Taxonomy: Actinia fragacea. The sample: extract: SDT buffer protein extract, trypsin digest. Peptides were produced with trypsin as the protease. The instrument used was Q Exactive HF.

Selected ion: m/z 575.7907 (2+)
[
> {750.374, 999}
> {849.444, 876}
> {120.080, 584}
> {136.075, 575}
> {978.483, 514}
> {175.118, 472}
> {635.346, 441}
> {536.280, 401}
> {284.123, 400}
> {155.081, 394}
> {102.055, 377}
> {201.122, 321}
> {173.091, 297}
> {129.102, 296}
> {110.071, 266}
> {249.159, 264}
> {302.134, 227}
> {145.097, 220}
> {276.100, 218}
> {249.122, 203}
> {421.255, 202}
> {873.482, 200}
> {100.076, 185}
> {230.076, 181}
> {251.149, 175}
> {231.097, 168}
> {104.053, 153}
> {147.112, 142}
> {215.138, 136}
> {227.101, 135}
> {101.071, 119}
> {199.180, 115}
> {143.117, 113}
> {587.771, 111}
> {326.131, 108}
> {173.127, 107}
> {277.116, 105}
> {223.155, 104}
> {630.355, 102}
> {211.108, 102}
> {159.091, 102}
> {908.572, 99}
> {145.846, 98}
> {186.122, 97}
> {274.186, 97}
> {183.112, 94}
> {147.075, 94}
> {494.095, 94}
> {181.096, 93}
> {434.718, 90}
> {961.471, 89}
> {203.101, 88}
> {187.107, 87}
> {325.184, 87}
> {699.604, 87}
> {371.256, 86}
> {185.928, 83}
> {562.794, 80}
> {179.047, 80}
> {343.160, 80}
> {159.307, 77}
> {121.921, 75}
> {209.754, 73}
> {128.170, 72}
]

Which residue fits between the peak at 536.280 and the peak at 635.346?
The distance between the peaks is 99.066, which fits the residue mass of valine (V), 99.068.

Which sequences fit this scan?
ATEVDVDFVR (high, 99%)

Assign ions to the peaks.
175.12: y1, 274.19: y2, 421.26: y3, 536.28: y4, 635.35: y5, 750.37: y6, 849.44: y7, 978.48: y8, 173.09: b2, 302.13: b3, 155.08: b2-H2O, 284.12: b3-H2O, 145.10: a2, 203.10: int. TE-CO, 231.10: int. TE, 102.06: imm. E, 120.08: imm. F

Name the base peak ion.
At m/z 750.374: y6, corresponding to the last 6 residues (DVDFVR), charge 1+.

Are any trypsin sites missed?
No missed cleavages.

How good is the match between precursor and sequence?
The deviation from the calculated m/z of 575.7906 is +0.2 ppm.